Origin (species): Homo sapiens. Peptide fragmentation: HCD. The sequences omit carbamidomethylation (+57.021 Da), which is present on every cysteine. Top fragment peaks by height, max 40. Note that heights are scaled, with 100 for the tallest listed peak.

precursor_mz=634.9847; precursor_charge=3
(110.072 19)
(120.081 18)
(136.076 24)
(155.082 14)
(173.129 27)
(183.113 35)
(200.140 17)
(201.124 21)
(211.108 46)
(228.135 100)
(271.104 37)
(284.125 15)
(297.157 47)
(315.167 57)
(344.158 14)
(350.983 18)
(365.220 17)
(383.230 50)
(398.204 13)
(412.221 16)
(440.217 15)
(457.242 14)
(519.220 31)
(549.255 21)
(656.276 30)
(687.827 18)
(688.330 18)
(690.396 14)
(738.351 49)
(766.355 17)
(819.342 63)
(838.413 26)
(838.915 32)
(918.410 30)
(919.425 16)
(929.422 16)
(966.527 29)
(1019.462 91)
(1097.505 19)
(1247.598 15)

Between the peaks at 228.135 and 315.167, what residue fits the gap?
With a residue mass of 87.032, serine (S) matches the gap of 87.032.

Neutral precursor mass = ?
Result 1901.932 Da; calc: (m/z − 1.00728) × 3.

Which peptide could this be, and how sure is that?
INSLTGANITVYHTFHD (0.99)

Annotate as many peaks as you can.
H immonium = 110.072 | F immonium = 120.081 | Y immonium = 136.076 | internal SL-CO = 173.129 | internal SL-H2O = 183.113 | a2 = 200.140 | internal SL = 201.124 | b2-NH3 = 211.108 | b2 = 228.135 | y2 = 271.104 | b3-H2O = 297.157 | b3 = 315.167 | internal TGAN = 344.158 | y4 = 519.220 | y5 = 656.276 | y12²⁺ = 687.827 | y12²⁺ 13C = 688.330 | y13²⁺ = 738.351 | y6 = 819.342 | y15²⁺ = 838.413 | y15²⁺ 13C = 838.915 | y7 = 918.410 | y8 = 1019.462